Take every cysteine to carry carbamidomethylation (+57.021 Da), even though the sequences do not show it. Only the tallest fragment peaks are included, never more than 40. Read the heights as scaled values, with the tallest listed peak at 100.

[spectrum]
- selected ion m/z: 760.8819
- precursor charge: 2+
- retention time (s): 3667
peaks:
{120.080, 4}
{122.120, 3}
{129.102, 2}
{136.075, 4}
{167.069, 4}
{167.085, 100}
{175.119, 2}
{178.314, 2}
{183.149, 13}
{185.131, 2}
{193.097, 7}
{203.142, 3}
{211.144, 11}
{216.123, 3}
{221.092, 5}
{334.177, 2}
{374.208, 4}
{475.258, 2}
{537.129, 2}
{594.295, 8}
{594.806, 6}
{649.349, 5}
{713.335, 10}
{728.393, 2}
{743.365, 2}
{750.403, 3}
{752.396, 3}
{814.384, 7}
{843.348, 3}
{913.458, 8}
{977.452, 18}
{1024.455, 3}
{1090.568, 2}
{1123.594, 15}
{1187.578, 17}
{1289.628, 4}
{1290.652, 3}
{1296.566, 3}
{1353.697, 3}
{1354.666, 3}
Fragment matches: y1 +R (175.119); y5 (713.335); y6 +T (814.384); y7 +Y (977.452); y9 +PI (1187.578); y9^2 (594.295); b2 +GY (221.092); b3 +I (334.177); y7-64 (913.458); y9-64 (1123.594); a2 (193.097); internal YIP (374.208); imm. F (120.080); imm. Y (136.075)
Best candidate: GYIPIYTPFFM[+15.9949]R
Estimated probability: 99%
Competing matches: nothing close
PTMs: oxidation on M11; Elemental formula: C75H105N15O17S; Theoretical neutral mass: 1519.7534 Da; Precursor error: -2.7 ppm; Bonds covered: 6 of 11; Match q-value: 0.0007; Species: Homo sapiens; Stretches of unproven order: G1-Y2, P4-I5, P8-M11

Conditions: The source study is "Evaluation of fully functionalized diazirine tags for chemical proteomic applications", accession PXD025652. Biological source: Homo sapiens. The protein sample was treated with trypsin for digestion. Data were collected with HCD fragmentation on Orbitrap Fusion Lumos.